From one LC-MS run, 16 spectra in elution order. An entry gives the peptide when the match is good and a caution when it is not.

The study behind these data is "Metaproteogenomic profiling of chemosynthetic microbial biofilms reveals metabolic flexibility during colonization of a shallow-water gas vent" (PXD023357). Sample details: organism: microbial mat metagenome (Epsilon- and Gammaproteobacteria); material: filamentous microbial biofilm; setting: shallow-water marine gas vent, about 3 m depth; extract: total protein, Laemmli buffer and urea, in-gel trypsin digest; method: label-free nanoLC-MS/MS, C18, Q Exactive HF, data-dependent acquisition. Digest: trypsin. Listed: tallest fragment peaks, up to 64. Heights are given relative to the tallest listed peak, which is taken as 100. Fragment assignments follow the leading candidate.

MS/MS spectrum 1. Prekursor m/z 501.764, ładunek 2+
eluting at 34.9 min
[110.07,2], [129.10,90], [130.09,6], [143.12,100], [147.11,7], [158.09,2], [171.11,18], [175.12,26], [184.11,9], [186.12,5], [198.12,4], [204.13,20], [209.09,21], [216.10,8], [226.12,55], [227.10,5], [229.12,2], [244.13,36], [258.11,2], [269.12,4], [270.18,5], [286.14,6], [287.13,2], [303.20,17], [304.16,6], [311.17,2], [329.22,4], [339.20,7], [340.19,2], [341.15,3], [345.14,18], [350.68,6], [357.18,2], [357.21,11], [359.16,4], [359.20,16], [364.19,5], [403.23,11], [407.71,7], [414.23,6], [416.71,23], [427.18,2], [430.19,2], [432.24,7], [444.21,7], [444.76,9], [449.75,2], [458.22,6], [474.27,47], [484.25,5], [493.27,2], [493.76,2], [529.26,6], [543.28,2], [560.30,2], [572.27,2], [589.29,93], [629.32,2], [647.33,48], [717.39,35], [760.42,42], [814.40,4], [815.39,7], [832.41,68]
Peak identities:
143.12 a2
158.09 y1-NH3
171.11 b2
175.12 y1
229.12 internal ID
244.13 internal DK
286.14 b3
287.13 y2-NH3
304.16 y2
350.68 y6-NH3^2
357.21 internal IDK
359.16 internal DKD
359.20 y6^2
403.23 y3
407.71 y7-H2O^2
414.23 b4
416.71 y7^2
430.19 internal DKDA
474.27 y4
529.26 b5
572.27 y5-NH3
589.29 y5
717.39 y6
814.40 y7-H2O
815.39 y7-NH3
832.41 y7
Rank 1: GIDKDAVER - very strong
Matched intensity: 55%
Stretches of unproven order: G1-I2

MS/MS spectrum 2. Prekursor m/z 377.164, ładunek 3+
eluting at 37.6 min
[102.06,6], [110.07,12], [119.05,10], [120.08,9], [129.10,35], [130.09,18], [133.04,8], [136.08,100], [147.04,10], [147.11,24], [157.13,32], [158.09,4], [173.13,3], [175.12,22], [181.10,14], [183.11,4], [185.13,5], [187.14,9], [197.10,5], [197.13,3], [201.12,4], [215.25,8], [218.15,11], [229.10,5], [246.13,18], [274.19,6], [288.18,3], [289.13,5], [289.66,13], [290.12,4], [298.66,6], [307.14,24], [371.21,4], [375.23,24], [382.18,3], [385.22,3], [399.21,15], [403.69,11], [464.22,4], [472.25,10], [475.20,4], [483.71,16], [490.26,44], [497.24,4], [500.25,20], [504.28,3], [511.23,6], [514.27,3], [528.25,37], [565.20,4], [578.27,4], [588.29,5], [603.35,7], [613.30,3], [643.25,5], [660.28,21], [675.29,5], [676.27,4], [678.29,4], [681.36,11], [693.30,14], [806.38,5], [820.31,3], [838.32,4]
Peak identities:
129.10 y1-H2O
130.09 y1-NH3
133.04 immonium C(cam)
136.08 immonium Y
147.11 y1
289.13 y2-H2O
290.12 y2-NH3
307.14 y2
403.69 y6^2
475.20 y7-NH3^2
483.71 y7^2
578.27 y4
675.29 y5-H2O
676.27 y5-NH3
693.30 y5
806.38 y6
Rank 1: YC[Carbamidomethyl]LDRDC[Carbamidomethyl]K - moderate; or YC[Carbamidomethyl]IDRDC[Carbamidomethyl]K - very weak
I/L variants: identical fragment masses.

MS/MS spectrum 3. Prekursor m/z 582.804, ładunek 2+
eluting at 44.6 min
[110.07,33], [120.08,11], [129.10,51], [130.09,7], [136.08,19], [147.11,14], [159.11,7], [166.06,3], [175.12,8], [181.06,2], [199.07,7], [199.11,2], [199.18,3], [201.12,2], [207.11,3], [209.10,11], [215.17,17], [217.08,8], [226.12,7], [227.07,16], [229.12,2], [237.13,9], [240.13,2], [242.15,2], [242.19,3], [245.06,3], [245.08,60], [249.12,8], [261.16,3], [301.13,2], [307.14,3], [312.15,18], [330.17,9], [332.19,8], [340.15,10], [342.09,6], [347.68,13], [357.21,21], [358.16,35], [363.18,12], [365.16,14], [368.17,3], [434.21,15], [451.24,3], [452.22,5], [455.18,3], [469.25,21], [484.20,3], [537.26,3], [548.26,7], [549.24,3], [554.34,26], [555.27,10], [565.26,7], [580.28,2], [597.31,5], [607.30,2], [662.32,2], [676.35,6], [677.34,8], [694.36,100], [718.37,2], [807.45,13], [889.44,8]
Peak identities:
110.07 immonium H
129.10 y1-H2O
130.09 y1-NH3
147.11 y1
201.12 internal DI-CO
209.10 internal HA
217.08 a2
226.12 internal PQ
227.07 b2-H2O
229.12 internal DI
245.08 b2
261.16 y2
330.17 a3
332.19 y3
340.15 b3-H2O
347.68 y6^2
358.16 b3
363.18 internal PQH
434.21 internal PQHA
451.24 y4-H2O
452.22 y4-NH3
469.25 y4
548.26 internal PQHAN
580.28 y5-NH3
597.31 y5
677.34 y6-NH3
694.36 y6
807.45 y7
Rank 1: EDIIPQHANK - very strong
Matched intensity: 66%
Stretches of unproven order: E1-D2

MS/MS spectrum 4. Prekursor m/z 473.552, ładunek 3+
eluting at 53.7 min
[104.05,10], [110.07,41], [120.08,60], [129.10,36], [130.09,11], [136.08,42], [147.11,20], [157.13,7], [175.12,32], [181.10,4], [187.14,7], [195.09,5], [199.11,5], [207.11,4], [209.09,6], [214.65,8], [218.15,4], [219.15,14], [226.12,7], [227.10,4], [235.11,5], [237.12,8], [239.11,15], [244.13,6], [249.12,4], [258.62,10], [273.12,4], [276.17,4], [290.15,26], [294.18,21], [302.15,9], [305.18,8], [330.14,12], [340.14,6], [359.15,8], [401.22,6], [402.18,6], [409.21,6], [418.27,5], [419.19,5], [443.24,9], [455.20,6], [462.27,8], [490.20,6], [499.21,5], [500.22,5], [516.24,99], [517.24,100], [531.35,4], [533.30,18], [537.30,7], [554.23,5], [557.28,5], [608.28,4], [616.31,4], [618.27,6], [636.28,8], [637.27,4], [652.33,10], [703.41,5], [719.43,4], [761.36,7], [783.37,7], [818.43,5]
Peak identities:
104.05 immonium M
110.07 immonium H
120.08 immonium F
129.10 y1-H2O
130.09 y1-NH3
136.08 immonium Y
147.11 y1
239.11 b2
276.17 y2-H2O
294.18 y2
359.15 internal DKD
402.18 b3
409.21 y3
455.20 b4-H2O
490.20 internal MDKD
537.30 y4
554.23 b9-H2O^2
608.28 a5
618.27 b5-H2O
636.28 b5
652.33 y5
783.37 y6
Rank 1: HTYAYMDKDFK - very strong
Matched intensity: 40%
Stretches of unproven order: H1-T2, A4-Y5

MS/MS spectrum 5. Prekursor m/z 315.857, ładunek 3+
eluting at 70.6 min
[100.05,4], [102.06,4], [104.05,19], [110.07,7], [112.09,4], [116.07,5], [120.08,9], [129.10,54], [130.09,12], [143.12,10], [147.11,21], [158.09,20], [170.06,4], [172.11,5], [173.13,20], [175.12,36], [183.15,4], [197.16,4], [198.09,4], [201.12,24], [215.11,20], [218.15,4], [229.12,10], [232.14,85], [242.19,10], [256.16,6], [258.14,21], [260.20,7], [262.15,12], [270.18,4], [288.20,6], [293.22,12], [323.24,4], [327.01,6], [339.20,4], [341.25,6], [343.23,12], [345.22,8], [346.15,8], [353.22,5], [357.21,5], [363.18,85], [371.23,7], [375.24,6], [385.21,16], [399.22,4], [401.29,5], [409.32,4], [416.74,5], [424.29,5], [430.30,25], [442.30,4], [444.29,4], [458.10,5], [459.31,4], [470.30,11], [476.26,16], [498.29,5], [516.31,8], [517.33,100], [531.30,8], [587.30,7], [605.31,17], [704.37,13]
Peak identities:
102.06 immonium E
104.05 immonium M
112.09 immonium R-NH3
158.09 y1-NH3
175.12 y1
201.12 internal VE-CO
215.11 y2-NH3
229.12 internal VE
232.14 y2
242.19 b2
323.24 b3-H2O
339.20 internal KVE-H2O
341.25 b3
346.15 y3-NH3
357.21 internal KVE
363.18 y3
416.74 y7^2
442.30 a4
470.30 b4
476.26 y4
587.30 y5-H2O
605.31 y5
704.37 y6
Rank 1: LKVELMGR - very strong
Matched intensity: 47%
Stretches of unproven order: none

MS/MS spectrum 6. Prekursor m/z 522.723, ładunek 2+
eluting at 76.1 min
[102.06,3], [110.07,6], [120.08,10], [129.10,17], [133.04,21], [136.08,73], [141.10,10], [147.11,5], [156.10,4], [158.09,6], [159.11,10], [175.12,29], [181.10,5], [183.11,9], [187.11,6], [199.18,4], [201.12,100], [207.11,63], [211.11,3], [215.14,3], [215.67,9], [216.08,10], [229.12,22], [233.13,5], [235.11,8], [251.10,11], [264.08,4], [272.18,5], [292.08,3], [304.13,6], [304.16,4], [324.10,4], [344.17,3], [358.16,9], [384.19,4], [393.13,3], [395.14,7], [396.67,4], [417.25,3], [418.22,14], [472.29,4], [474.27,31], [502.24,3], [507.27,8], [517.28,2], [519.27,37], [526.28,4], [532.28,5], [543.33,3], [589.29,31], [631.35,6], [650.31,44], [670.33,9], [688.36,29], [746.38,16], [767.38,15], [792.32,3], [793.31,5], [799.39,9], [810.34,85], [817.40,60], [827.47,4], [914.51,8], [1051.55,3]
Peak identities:
133.04 immonium C(cam)
136.08 immonium Y
158.09 y1-NH3
175.12 y1
207.11 a2
235.11 b2
264.08 internal C[Carbamidomethyl]M-CO
292.08 internal C[Carbamidomethyl]M
324.10 internal YC[Carbamidomethyl]
344.17 y2-NH3
393.13 internal C[Carbamidomethyl]MT
395.14 b3
396.67 y6-H2O^2
418.22 y3
502.24 y4-NH3
519.27 y4
650.31 y5
792.32 y6-H2O
793.31 y6-NH3
810.34 y6
Rank 1: AYC[Carbamidomethyl]MTGWR - very strong
Matched intensity: 44%
Stretches of unproven order: A1-Y2, G6-W7

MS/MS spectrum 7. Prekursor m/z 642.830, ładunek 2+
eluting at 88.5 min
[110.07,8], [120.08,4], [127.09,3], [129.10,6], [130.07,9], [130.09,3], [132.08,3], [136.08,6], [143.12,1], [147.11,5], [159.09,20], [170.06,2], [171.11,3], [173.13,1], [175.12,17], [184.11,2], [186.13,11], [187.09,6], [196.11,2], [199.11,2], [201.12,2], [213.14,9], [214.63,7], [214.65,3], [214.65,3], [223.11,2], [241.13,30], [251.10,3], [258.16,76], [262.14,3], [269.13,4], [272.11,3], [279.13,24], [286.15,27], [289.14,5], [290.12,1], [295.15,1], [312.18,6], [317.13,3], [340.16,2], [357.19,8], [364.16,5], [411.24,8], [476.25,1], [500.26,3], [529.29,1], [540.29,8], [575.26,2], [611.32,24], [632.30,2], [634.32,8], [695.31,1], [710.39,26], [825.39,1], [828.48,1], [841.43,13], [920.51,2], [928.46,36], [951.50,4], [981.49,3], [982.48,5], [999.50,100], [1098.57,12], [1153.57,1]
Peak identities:
110.07 immonium H
143.12 internal VA-CO
159.09 immonium W
171.11 internal VA
175.12 y1
258.16 a2
272.11 internal ASM-H2O
286.15 b2
290.12 internal ASM
295.15 y2-NH3
312.18 y2
357.19 b3
411.24 y3
500.26 y9^2
540.29 y4
575.26 b5
611.32 y5
634.32 parent-NH3^2
710.39 y6
841.43 y7
928.46 y8
981.49 y9-H2O
982.48 y9-NH3
999.50 y9
1098.57 y10
Rank 1: WVASMVAEVHR - very strong
Matched intensity: 69%
Stretches of unproven order: none

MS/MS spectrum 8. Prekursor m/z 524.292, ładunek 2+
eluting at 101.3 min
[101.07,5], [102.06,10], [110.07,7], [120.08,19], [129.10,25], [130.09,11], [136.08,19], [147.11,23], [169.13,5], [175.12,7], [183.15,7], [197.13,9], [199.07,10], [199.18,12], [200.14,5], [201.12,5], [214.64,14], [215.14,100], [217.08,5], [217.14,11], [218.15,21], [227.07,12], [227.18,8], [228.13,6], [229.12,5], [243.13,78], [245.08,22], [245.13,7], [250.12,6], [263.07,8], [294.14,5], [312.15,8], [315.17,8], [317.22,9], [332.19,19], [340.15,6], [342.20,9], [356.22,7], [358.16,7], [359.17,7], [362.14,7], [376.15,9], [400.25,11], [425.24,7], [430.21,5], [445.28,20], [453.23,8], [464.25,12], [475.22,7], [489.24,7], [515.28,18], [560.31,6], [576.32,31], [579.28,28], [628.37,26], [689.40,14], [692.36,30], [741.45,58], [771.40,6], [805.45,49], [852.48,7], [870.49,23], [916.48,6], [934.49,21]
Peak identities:
102.06 immonium E
129.10 y1-H2O
130.09 y1-NH3
147.11 y1
199.18 internal LL-CO
200.14 y2-H2O
201.12 y2-NH3
215.14 a2
218.15 y2
227.18 internal LL
229.12 internal LD
243.13 b2
263.07 internal DM[Oxidation]
317.22 y3
342.20 internal LLD
356.22 b3
362.14 internal DM[Oxidation]V
376.15 internal LDM[Oxidation]
400.25 y4-CH4SO
464.25 y4
475.22 internal LDM[Oxidation]V
489.24 internal LLDM[Oxidation]
515.28 parent-H2O^2
579.28 y5
628.37 y6-CH4SO
692.36 y6
741.45 y7-CH4SO
805.45 y7
870.49 y8-CH4SO
916.48 y8-H2O
934.49 y8
Rank 1: IELLDM[Oxidation]VAK - very strong
Matched intensity: 66%
Stretches of unproven order: none

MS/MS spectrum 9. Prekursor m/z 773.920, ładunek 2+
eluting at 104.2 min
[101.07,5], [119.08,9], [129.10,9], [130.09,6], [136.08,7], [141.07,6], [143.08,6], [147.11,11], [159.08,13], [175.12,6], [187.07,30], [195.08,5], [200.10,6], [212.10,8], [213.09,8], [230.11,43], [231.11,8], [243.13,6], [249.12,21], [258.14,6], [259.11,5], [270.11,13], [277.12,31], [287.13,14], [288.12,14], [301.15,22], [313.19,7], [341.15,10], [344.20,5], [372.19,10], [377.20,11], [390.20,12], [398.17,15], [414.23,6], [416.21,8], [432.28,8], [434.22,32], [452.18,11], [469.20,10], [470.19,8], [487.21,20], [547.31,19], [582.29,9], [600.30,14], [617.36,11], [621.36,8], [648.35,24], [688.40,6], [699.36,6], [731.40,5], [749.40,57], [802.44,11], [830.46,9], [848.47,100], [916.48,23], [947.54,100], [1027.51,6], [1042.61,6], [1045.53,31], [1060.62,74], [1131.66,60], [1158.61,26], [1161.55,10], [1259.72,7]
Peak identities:
101.07 immonium Q
129.10 y1-H2O
130.09 y1-NH3
147.11 y1
159.08 a2
187.07 b2
200.10 internal QA
212.10 internal TQ-H2O
230.11 internal TQ
258.14 y2-H2O
270.11 b3-H2O
288.12 b3
301.15 internal TQA
313.19 internal QAI
377.20 y3
398.17 b4-H2O
414.23 internal TQAI
416.21 y4-H2O
434.22 y4
469.20 b5-H2O
470.19 b5-NH3
487.21 b5
547.31 y5
582.29 b6-H2O
600.30 b6
621.36 y12-H2O^2
648.35 y6
699.36 b7
731.40 y7-H2O
749.40 y7
830.46 y8-H2O
848.47 y8
947.54 y9
1042.61 y10-H2O
1060.62 y10
1131.66 y11
1259.72 y12
Rank 1: GETQAIVVTTLGTEK - very strong
Matched intensity: 72%
Stretches of unproven order: G1-E2, T13-E14

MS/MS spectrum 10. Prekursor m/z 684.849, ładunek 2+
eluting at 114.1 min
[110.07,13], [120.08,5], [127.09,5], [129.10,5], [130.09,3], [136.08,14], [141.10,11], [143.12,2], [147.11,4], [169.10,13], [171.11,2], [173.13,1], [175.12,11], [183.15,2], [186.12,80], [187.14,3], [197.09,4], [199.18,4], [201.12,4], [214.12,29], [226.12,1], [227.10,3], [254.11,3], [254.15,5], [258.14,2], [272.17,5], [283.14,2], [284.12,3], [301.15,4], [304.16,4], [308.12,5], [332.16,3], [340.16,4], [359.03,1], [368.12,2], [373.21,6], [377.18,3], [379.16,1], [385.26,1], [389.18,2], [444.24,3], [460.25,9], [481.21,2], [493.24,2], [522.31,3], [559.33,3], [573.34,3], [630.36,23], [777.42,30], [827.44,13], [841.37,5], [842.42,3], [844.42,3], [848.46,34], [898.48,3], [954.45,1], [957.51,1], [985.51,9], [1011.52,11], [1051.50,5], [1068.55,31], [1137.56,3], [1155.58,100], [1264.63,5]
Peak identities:
120.08 immonium F
136.08 immonium Y
143.12 internal GL-CO
171.11 internal GL
175.12 y1
186.12 a2
197.09 b2-NH3
214.12 b2
283.14 b3-H2O
284.12 b3-NH3
301.15 b3
304.16 y2
308.12 internal SGY
340.16 b4-H2O
379.16 internal SGYA
460.25 y4
573.34 y5
630.36 y6
777.42 y7
848.46 y8
1011.52 y9
1068.55 y10
1137.56 y11-H2O
1155.58 y11
Rank 1: NVSGYAFGLGVER - very strong
Matched intensity: 71%
Stretches of unproven order: N1-V2, G10-V11

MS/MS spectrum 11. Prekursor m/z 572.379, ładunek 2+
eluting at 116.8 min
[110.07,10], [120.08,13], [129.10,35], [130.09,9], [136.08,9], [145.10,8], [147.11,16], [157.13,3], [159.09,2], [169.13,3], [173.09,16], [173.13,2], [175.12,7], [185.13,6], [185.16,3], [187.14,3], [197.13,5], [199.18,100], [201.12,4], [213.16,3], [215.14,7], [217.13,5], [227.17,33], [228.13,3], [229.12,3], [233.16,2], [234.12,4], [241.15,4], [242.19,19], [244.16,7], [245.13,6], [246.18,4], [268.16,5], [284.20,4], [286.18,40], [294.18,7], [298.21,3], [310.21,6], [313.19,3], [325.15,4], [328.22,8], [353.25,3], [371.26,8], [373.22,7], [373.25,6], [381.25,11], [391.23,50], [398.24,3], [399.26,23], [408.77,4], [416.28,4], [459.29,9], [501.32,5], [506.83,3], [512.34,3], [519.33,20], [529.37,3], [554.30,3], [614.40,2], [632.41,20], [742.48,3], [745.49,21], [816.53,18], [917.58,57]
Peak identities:
120.08 immonium F
129.10 y1-H2O
130.09 y1-NH3
145.10 internal TA-CO
147.11 y1
157.13 internal AI-CO
173.09 internal TA
185.13 internal AI
187.14 internal IT-CO
197.13 internal IT-H2O
199.18 a2
215.14 internal IT
217.13 internal PF-CO
227.17 b2
242.19 internal IK
245.13 internal PF
268.16 internal ITA-H2O
286.18 internal ITA
294.18 y2
298.21 internal AII
310.21 b3-H2O
328.22 b3
371.26 a4
373.22 y3-H2O
373.25 y6^2
381.25 b4-H2O
391.23 y3
399.26 b4
408.77 y7^2
459.29 y8^2
501.32 y4-H2O
506.83 y9-H2O^2
512.34 b5
519.33 y4
632.41 y5
745.49 y6
816.53 y7
917.58 y8
Rank 1: LITAIIKPFK - very strong
Matched intensity: 86%
Stretches of unproven order: none

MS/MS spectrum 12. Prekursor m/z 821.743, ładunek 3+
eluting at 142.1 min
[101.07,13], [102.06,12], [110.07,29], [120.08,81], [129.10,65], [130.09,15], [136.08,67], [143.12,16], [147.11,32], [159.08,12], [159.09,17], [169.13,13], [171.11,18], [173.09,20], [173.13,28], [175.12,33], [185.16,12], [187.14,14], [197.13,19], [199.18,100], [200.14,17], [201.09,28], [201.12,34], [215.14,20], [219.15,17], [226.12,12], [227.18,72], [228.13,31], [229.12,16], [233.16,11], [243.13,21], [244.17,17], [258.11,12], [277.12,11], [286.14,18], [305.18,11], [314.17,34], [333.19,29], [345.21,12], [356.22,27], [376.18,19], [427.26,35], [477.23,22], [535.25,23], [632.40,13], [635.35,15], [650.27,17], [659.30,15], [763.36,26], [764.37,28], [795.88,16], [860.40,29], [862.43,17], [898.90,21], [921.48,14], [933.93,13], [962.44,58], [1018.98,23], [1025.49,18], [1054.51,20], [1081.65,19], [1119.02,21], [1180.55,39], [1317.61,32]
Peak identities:
102.06 immonium E
110.07 immonium H
120.08 immonium F
129.10 y1-H2O
130.09 y1-NH3
143.12 internal LG-CO
147.11 y1
159.08 internal TG
171.11 internal LG
173.09 internal EA-CO
173.13 internal SL-CO
187.14 internal LT-CO
197.13 internal LT-H2O
199.18 a2
201.09 internal EA
201.12 internal SL
215.14 internal LT
227.18 b2
229.12 internal DL
243.13 internal LE
277.12 internal FE
286.14 internal GDL
314.17 internal LEA
356.22 b3
376.18 y4
427.26 b4
477.23 y5
659.30 y13^2
764.37 y8
795.88 y16^2
860.40 y17^2
933.93 y18^2
962.44 y19^2
1018.98 y20^2
1054.51 y21^2
1119.02 y22^2
1180.55 y12
1317.61 y13
Rank 1: LLEALGFESSVHGDLMSSLTGGDK - very strong
Matched intensity: 69%
Stretches of unproven order: S9-V11, G13-M16, S17-L19, G21-D23

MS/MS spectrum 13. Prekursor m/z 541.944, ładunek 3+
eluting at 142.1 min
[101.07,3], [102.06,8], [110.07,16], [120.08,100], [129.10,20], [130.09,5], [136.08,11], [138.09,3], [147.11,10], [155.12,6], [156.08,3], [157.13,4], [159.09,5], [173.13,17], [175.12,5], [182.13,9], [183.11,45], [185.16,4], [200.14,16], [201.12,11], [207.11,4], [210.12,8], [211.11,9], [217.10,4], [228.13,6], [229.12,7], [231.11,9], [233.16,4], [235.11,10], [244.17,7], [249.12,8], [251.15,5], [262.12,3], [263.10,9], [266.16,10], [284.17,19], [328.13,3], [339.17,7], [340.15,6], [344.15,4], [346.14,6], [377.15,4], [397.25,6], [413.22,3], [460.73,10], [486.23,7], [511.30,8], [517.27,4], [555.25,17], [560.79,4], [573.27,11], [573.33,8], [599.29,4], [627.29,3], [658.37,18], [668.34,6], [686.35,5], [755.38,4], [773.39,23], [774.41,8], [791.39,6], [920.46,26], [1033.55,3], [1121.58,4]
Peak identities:
101.07 a1
102.06 immonium E
110.07 immonium H
120.08 immonium F
129.10 y1-H2O
130.09 y1-NH3
147.11 y1
173.13 internal SL-CO
183.11 internal SL-H2O
200.14 a2
201.12 internal SL
207.11 internal FS-CO
210.12 b2-H2O
211.11 b2-NH3
217.10 internal FS-H2O
228.13 b2
229.12 internal VE
235.11 internal FS
251.15 internal LH
262.12 internal FN
263.10 internal FD
266.16 y2-H2O
284.17 y2
339.17 b3-H2O
340.15 b3-NH3
377.15 internal DFN
397.25 y3
460.73 y7^2
486.23 b4-H2O
511.30 y4
517.27 y8^2
560.79 y9^2
573.27 b5-H2O
658.37 y5
686.35 b6-H2O
755.38 y6-H2O
773.39 y6
920.46 y7
1033.55 y8
Rank 1: QVEFSLFDFNLHK - very strong
Matched intensity: 77%
Stretches of unproven order: Q1-V2, E3-F4

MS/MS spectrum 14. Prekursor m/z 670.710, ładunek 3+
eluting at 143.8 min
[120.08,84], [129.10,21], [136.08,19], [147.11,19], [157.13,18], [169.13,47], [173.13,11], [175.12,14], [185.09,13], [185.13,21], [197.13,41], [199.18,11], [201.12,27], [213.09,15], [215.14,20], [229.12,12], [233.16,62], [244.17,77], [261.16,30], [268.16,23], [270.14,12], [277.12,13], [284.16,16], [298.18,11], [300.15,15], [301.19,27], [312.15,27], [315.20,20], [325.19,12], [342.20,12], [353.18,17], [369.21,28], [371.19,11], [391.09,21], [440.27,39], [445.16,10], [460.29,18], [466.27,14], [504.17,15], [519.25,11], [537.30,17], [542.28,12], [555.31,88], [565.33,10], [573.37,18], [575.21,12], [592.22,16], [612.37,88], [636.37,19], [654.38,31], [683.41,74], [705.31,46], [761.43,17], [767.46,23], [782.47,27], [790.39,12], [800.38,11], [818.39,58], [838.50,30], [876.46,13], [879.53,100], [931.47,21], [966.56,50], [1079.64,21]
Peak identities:
120.08 immonium F
129.10 y1-H2O
147.11 y1
169.13 internal PV-CO
173.13 internal LS-CO
185.09 internal SP
197.13 internal PV
201.12 internal LS
229.12 internal DL
233.16 a2
244.17 y2
261.16 b2
268.16 internal PVA
270.14 internal APT
277.12 internal FE
284.16 internal SPV
298.18 y3-NH3
300.15 internal ADL
315.20 y3
342.20 internal DLI
369.21 internal VAPT
440.27 y9^2
445.16 internal EEAD
466.27 internal PVAPT
519.25 b4
565.33 internal PVAPTV
612.37 y6
683.41 y7
705.31 b6
782.47 y8
790.39 a7
800.38 b7-H2O
818.39 b7
879.53 y9
931.47 b8
966.56 y10
1079.64 y11
Rank 1: IFEEADLILSPVAPTVAPK - very strong
Matched intensity: 68%
Stretches of unproven order: I1-F2, A5-D6, P14-V16

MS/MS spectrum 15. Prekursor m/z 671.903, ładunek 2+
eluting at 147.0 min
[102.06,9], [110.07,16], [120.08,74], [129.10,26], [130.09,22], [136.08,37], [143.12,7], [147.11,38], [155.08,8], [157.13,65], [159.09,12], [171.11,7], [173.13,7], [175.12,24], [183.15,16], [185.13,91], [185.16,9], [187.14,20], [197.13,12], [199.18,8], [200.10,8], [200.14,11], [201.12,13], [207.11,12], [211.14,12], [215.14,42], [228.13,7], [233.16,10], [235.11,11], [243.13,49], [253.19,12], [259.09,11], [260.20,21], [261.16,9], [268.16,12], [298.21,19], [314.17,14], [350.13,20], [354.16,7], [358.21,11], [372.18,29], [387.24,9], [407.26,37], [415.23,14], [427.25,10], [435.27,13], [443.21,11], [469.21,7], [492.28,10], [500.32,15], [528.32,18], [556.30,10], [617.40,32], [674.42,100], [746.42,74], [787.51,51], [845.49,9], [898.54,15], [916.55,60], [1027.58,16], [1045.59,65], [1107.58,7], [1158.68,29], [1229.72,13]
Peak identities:
102.06 immonium E
120.08 immonium F
129.10 y1-H2O
130.09 y1-NH3
143.12 internal LG-CO
147.11 y1
155.08 internal GP
157.13 a2
171.11 internal LG
183.15 internal PI-CO
185.13 b2
211.14 internal PI
215.14 internal LE-CO
233.16 internal IF-CO
243.13 internal LE
259.09 internal EE
260.20 y2
261.16 internal IF
268.16 internal LGP
298.21 b3
314.17 internal ALE
354.16 internal LEE-H2O
358.21 internal PIF
372.18 internal LEE
407.26 y3
415.23 internal GPIF
427.25 b4
443.21 internal ALEE
556.30 b5
617.40 y5
674.42 y6
787.51 y7
898.54 y8-H2O
916.55 y8
1027.58 y9-H2O
1045.59 y9
1158.68 y10
1229.72 y11
Rank 1: LALEELGPIFIK - very strong
Matched intensity: 73%
Stretches of unproven order: P8-I9

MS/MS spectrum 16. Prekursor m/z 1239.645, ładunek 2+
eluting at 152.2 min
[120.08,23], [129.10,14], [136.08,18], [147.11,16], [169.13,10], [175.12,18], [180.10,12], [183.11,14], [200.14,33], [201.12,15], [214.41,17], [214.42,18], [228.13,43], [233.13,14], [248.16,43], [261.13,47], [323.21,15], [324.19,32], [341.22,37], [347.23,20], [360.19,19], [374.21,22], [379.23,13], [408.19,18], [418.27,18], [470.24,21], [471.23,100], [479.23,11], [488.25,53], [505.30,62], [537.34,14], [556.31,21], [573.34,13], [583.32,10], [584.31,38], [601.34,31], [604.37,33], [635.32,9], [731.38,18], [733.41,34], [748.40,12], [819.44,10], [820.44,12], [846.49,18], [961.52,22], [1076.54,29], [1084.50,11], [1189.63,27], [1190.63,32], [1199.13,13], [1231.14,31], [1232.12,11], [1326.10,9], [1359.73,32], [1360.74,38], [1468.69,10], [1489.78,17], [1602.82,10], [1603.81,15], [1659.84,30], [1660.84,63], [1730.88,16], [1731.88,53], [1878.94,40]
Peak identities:
120.08 immonium F
129.10 y1-H2O
147.11 y1
183.11 internal VT-H2O
200.14 a2
201.12 internal VT
228.13 b2
233.13 internal IM[Oxidation]-CO
248.16 y2
261.13 internal IM[Oxidation]
323.21 b3-H2O
324.19 b3-NH3
341.22 b3
347.23 y3
360.19 internal VIM[Oxidation]
374.21 internal IM[Oxidation]I
408.19 internal M[Oxidation]IF
418.27 y4
470.24 b4-H2O
471.23 b4-NH3
479.23 internal M[Oxidation]IFA
488.25 b4
505.30 y5
537.34 b5-CH4SO
573.34 a5
583.32 b5-H2O
584.31 b5-NH3
601.34 b5
604.37 y6
731.38 b6-NH3
733.41 y7
748.40 b6
819.44 b7
846.49 y8
961.52 y9
1076.54 y10
1189.63 y11
1190.63 y11 iso1
1231.14 parent-NH3^2
1359.73 y13
1360.74 y13 iso1
1602.82 y15
1603.81 y15 iso1
1659.84 y16
1730.88 y17
Rank 1: QVIM[Oxidation]IFAGNEGLLDDIEVSAVTK - very strong
Matched intensity: 76%
Stretches of unproven order: Q1-V2, N9-E10, G11-L12